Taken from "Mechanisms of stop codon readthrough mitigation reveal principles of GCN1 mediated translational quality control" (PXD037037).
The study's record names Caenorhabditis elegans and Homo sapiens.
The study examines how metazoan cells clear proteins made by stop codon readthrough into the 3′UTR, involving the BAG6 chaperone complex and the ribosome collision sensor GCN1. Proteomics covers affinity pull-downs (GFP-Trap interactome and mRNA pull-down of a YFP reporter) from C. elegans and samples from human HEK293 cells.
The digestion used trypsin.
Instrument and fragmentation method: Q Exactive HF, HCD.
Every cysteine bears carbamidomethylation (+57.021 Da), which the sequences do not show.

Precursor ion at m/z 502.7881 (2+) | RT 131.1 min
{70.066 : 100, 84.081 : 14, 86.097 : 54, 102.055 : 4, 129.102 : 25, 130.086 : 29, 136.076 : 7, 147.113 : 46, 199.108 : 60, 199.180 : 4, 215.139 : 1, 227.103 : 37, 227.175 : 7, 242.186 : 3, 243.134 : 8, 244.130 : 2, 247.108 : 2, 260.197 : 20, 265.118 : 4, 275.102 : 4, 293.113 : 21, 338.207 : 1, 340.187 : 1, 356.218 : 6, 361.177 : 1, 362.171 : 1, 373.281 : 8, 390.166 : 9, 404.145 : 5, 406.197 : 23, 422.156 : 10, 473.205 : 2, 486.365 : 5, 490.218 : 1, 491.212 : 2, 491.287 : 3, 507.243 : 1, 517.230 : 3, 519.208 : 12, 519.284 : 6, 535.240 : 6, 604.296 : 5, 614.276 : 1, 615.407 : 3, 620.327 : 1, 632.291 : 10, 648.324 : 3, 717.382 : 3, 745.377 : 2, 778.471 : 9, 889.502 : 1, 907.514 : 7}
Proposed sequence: PEYELLIK (confidence 99%)
PTMs: none
Matched intensity: 97%
Backbone bonds with an ion: 7 of 7
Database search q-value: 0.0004
Precursor neutral mass: 1003.562 Da
Cleavage: one end was not made by the enzyme
Fragment ions: 70.066: imm P | 199.108: a(2) | 86.097: imm L/I | 147.113: y(1) | 227.103: b(2) | 130.086: y(1)-NH3 | 129.102: y(1)-H2O | 406.197: internal YEL | 293.113: internal EY | 260.197: y(2) | 84.081: imm K-NH3 | 519.208: b(4) | 632.291: b(5) | 422.156: internal EYE | 390.166: b(3) | 778.471: y(6) | 243.134: internal EL | 373.281: y(3) | 136.076: imm Y | 227.175: internal LL | 907.514: y(7) | 535.240: internal EYEL | 519.284: internal YELL | 356.218: internal ELL | 486.365: y(4) | 604.296: a(5) | 404.145: internal EYE-H2O | 199.180: internal LL-CO | 275.102: internal EY-H2O | 265.118: internal EY-CO | 102.055: imm E | 717.382: a(6) | 242.186: y(2)-H2O | 615.407: y(5) | 745.377: b(6) | 491.212: a(4) | 362.171: a(3) | 338.207: internal ELL-H2O | 215.139: internal EL-CO | 889.502: y(7)-H2O | 614.276: b(5)-H2O